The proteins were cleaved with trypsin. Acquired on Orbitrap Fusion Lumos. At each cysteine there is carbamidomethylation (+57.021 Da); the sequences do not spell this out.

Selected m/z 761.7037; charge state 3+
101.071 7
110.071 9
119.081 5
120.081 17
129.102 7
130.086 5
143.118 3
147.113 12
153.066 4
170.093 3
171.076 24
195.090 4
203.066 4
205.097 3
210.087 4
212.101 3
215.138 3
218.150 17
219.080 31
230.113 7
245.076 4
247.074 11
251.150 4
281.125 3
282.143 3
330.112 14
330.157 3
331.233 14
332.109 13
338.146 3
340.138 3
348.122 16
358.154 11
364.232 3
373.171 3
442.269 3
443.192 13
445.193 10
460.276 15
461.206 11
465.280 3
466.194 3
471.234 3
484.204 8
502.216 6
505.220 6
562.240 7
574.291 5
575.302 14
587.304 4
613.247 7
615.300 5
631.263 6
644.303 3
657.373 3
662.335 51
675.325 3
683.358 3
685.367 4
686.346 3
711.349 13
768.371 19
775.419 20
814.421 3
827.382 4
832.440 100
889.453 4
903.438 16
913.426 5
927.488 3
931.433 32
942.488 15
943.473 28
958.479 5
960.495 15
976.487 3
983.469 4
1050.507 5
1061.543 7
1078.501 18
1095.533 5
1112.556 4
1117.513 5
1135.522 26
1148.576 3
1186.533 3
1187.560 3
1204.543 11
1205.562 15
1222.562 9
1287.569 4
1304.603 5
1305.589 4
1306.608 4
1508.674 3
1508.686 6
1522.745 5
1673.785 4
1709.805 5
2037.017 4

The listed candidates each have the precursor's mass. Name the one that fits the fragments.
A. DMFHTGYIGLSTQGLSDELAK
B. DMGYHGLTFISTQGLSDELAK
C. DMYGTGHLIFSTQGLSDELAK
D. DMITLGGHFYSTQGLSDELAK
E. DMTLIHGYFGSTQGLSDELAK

DMTLIHGYFGSTQGLSDELAK, option E.

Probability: 99%
Peaks accounted for:
y8+ 832.440
y6+ 662.335
b8+ 931.433
a2+ 219.080
y9-NH3+ 943.473
b10+ 1135.522
y7+ 775.419
b7+ 768.371
b9+ 1078.501
Imm-F 120.081
y2+ 218.150
y17-NH3++ 903.438
b3+ 348.122
y9+ 960.495
y9-H2O+ 942.488
y4+ 460.276
b3-H2O+ 330.112
y5+ 575.302
y3+ 331.233
b6+ 711.349
b4-H2O+ 443.192
int SDE 332.109
y1+ 147.113
b11-H2O+ 1204.543
b4+ 461.206
b2+ 247.074
int LSDE 445.193
b11+ 1222.562
Imm-H 110.071
Imm-Q 101.071
int TQ 230.113
y1-H2O+ 129.102
y10+ 1061.543
b14+ 1508.686
int HGYF 505.220
y16+ 1709.805
b5+ 574.291
y1-NH3+ 130.086
a9+ 1050.507
b8-H2O+ 913.426
b10-H2O+ 1117.513
int IH 251.150
int SD 203.066
int DE 245.076
y19+ 2037.017
b12-H2O+ 1305.589
a6+ 683.358
int TLIH 465.280
int TL 215.138
int GLSD 373.171
int TQ-H2O 212.101
y11+ 1148.576
y4-H2O+ 442.269
int IHGY 471.234
int LIH 364.232
int FG 205.097